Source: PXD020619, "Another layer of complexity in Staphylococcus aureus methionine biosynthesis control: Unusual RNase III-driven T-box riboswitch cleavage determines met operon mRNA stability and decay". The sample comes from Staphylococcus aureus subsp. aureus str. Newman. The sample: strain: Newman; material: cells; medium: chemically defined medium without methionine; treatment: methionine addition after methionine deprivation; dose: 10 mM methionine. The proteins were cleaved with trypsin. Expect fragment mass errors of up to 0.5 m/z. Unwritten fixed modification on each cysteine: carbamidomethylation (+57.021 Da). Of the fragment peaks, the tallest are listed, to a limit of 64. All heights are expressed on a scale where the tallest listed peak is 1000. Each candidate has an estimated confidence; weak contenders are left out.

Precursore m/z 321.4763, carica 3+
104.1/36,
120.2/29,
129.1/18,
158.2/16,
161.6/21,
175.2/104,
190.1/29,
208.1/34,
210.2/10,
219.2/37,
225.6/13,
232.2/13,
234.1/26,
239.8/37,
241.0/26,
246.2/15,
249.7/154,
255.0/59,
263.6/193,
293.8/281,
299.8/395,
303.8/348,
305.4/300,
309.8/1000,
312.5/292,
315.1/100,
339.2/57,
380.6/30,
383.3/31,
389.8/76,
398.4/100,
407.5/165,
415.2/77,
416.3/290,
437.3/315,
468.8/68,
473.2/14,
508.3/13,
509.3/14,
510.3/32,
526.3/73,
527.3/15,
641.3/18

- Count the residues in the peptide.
  7 amino acid residues.

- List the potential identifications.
  MHEQDFR
How sure: 0.98

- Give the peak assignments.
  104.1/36 ?,
120.2/29 Imm-F,
129.1/18 ?,
158.2/16 ?,
161.6/21 y2++,
175.2/104 y1+,
190.1/29 ?,
208.1/34 ?,
210.2/10 ?,
219.2/37 y3++,
225.6/13 ?,
232.2/13 ?,
234.1/26 ?,
239.8/37 ?,
241.0/26 ?,
246.2/15 ?,
249.7/154 ?,
255.0/59 ?,
263.6/193 b4++,
293.8/281 ?,
299.8/395 ?,
303.8/348 ?,
305.4/300 y2-NH3+,
309.8/1000 ?,
312.5/292 ?,
315.1/100 ?,
339.2/57 ?,
380.6/30 ?,
383.3/31 ?,
389.8/76 ?,
398.4/100 b3+,
407.5/165 ?,
415.2/77 ?,
416.3/290 y6++,
437.3/315 y3+,
468.8/68 ?,
473.2/14 ?,
508.3/13 ?,
509.3/14 ?,
510.3/32 ?,
526.3/73 b4+,
527.3/15 b4+ iso1,
641.3/18 b5+